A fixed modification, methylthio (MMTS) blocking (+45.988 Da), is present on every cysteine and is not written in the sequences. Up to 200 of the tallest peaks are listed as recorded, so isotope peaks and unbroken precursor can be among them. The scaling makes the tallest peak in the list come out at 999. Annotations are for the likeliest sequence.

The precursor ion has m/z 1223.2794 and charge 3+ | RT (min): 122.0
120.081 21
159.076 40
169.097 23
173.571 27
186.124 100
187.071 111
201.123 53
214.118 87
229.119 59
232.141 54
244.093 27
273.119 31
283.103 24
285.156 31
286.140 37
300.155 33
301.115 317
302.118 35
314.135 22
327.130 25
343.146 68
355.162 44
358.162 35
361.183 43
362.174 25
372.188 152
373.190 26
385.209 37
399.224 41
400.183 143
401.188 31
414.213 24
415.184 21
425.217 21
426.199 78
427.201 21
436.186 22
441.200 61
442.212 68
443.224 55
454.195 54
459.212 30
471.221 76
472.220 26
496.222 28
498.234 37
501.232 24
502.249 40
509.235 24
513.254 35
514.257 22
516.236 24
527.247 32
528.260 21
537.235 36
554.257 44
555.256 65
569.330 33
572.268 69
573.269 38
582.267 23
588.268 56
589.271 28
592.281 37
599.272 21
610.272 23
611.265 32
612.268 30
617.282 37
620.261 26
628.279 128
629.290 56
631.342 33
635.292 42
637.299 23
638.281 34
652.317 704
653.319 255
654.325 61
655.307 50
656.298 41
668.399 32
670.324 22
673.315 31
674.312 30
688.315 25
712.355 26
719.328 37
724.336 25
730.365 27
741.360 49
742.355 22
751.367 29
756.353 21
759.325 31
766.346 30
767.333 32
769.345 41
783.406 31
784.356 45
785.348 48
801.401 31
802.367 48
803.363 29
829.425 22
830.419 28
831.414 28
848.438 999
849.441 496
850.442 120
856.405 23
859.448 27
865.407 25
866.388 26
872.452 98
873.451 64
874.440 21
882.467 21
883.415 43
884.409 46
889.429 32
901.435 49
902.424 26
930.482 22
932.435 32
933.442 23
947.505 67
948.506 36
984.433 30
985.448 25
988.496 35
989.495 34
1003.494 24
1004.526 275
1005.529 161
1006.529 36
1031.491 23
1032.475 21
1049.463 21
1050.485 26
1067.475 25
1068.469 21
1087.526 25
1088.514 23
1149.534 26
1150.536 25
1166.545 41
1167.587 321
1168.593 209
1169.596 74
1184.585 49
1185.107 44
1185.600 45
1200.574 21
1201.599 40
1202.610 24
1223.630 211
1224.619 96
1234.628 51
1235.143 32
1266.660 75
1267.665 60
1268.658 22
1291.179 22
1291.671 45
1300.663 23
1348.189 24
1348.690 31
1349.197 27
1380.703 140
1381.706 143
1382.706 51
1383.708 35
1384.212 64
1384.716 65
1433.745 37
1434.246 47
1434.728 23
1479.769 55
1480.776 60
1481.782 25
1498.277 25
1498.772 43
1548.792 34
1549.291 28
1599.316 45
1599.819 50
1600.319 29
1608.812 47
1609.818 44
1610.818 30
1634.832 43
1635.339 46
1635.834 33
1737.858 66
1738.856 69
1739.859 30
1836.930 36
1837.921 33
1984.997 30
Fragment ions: none made
Top hit: none found
Precursor neutral mass: 3666.816 Da

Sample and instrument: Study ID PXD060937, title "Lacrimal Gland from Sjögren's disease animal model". The sample comes from Mus musculus. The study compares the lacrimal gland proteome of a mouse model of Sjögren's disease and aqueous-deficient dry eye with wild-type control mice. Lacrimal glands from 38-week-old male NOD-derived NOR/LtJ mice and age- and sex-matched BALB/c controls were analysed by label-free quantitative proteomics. The sample: material: lacrimal gland; strain: BALB/c; health: healthy control; time: 38 weeks of age; extract: urea lysate, S-Trap tryptic digest. Proteins were subjected to digestion with trypsin. The fragmentation method was HCD, and the measurements were made on Orbitrap Fusion ETD.